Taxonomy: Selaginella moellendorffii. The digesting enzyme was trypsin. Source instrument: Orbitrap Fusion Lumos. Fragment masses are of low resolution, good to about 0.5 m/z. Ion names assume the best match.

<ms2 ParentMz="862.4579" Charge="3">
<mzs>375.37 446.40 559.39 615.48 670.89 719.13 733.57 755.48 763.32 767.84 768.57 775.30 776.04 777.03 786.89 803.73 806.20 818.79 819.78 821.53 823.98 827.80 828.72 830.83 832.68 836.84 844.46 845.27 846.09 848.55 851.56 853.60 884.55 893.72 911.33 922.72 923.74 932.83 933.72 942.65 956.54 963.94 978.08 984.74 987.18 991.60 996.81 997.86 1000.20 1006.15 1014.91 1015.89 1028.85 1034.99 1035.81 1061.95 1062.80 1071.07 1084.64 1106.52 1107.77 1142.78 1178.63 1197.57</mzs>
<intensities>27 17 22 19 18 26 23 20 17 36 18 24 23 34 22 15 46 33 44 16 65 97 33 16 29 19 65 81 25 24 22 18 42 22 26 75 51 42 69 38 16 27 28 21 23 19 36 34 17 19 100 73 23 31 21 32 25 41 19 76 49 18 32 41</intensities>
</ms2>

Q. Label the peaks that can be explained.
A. [(375.37, "y(3)"), (446.40, "y(4)"), (559.39, "y(5)"), (615.48, "b(6)"), (776.04, "b(14) 2+"), (819.78, "b(8)"), (827.80, "y(14) 2+"), (832.68, "b(15) 2+"), (922.72, "y(8)"), (923.74, "y(8) 13C"), (932.83, "b(9)"), (963.94, "b(17) 2+"), (1014.91, "y(18) 2+"), (1061.95, "b(19)-H2O 2+"), (1106.52, "b(20) 2+"), (1197.57, "b(22)-H2O 2+")]

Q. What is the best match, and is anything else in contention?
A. TTELIGGFIPYEQTLFDTIASIR
Confidence: 0.99
Runners-up: none

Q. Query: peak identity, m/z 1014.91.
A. That's y(18) 2+ at m/z 1014.91, in other words the last 18 residues (GGFIPYEQTLFDTIASIR), charge 2+.

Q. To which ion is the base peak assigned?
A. The peak at m/z 1014.91 is y(18) 2+: the last 18 residues (GGFIPYEQTLFDTIASIR), charge 2+.